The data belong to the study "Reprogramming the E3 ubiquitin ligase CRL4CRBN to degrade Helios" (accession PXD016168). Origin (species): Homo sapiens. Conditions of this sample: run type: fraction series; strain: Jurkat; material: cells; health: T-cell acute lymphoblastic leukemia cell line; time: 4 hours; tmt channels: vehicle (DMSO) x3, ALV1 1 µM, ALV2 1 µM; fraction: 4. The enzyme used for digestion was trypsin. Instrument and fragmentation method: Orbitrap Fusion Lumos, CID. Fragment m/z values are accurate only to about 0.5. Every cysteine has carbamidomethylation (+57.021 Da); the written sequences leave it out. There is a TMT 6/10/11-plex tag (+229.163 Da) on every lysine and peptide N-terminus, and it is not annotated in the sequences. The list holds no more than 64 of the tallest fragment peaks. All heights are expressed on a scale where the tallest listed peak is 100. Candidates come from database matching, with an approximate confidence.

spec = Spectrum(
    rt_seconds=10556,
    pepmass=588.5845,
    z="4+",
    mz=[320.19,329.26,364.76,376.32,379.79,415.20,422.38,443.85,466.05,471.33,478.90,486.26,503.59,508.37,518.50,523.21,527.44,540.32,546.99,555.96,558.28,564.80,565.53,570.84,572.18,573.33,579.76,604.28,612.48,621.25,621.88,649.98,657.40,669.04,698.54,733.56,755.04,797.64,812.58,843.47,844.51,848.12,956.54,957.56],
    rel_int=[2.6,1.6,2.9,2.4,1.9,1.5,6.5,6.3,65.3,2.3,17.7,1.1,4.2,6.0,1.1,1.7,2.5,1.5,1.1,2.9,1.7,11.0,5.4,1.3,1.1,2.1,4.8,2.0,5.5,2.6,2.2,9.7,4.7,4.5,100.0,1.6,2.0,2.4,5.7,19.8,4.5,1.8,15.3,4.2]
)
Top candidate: QISVADLPGLIEGAHMNK (near certain, 99%)
Molecular formula: C98[13C]8H177N25[15N]2O30S
Monoisotopic mass: 2350.3084 Da
Matched intensity: 80%
Bond coverage: 10 of 17
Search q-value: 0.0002
From protein: GTP-binding protein 10 (GTPBP10, A4D1E9)
Organism: Homo sapiens
Explained peaks: 376.32 is y1, 443.85 is y6²⁺, 466.05 is y11³⁺, 471.33 is b2, 478.90 is b7²⁺, 508.37 is y7²⁺, 564.80 is y8²⁺, 604.28 is y3-NH3, 649.98 is y10²⁺, 657.40 is b4, 669.04 is b11²⁺, 698.54 is y11²⁺, 797.64 is b14²⁺, 843.47 is b6, 844.51 is b6 isotope, 956.54 is b7, 957.56 is b7 isotope